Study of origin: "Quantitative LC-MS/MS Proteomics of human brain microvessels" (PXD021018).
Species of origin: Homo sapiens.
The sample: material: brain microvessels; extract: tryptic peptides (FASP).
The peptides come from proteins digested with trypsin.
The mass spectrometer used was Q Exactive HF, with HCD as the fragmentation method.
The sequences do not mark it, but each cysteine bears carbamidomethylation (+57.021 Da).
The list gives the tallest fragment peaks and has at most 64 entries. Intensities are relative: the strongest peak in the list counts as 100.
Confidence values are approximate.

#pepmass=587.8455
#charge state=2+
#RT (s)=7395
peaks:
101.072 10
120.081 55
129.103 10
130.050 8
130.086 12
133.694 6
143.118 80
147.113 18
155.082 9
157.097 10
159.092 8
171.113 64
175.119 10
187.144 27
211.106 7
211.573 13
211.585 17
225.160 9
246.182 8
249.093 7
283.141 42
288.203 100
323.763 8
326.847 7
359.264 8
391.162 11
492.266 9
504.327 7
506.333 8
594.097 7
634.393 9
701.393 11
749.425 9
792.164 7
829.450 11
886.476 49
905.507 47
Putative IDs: {"GLVGVDQFLVK": 0.99}
Chemical formula: C55H91N13O15
Monoisotopic mass: 1173.6758 Da
Error: +0.6 ppm
Explained intensity: 49%
Cleavages seen: 8 of 10
Source protein: Elongation factor 2 (EEF2, P13639)
Species: Homo sapiens
Neutral mass: 1173.676 Da
Stretches of unproven order: G1-L2, G4-V5
Peaks accounted for: 101.072: immonium Q, 120.081: immonium F, 129.103: y1-H2O, 130.086: y1-NH3, 143.118: a2, 147.113: y1, 157.097: internal VG, 171.113: b2, 246.182: y2, 359.264: y3, 391.162: internal DQF, 506.333: y4, 634.393: y5, 749.425: y6, 905.507: y8